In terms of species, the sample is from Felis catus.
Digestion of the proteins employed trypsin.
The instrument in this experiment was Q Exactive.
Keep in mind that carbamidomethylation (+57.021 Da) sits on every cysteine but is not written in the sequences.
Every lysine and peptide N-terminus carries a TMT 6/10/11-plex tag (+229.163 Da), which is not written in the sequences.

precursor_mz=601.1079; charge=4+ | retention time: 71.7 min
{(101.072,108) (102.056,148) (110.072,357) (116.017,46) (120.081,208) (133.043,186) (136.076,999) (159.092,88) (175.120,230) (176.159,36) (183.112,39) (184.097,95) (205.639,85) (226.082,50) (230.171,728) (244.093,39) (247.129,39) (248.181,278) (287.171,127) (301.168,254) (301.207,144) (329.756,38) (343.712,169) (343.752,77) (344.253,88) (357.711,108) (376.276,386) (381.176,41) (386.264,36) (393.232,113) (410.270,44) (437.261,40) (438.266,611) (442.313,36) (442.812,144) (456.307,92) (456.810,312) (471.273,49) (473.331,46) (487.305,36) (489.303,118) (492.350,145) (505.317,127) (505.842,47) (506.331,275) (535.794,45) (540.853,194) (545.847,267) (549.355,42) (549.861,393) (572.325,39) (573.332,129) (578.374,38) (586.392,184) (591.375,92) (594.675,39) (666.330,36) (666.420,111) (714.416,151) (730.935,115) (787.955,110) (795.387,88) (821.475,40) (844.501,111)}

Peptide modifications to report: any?
Negative.

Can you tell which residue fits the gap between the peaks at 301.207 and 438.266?
Between the peaks lies a gap of 137.059, matching histidine (H), for which the residue mass is 137.059.

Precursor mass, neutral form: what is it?
(m/z − 1.00728) × 4 = 2400.402 Da.

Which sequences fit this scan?
AHYILNEQILKDEK 99%

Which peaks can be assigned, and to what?
* 101.072 = imm. Q
* 102.056 = imm. E
* 110.072 = imm. H
* 136.076 = imm. Y
* 226.082 = internal NE-H2O
* 230.171 = tag ion
* 244.093 = internal NE
* 301.168 = b3 2+
* 301.207 = b1
* 357.711 = b4 2+
* 376.276 = y1
* 410.270 = a2
* 438.266 = b2
* 471.273 = b6 2+
* 487.305 = y2-H2O
* 489.303 = y4 2+
* 505.317 = y2
* 535.794 = b7 2+
* 545.847 = y5 2+
* 573.332 = a3
* 666.420 = y7 2+
* 714.416 = b4
* 730.935 = y8 2+
* 787.955 = y9 2+
* 844.501 = y10 2+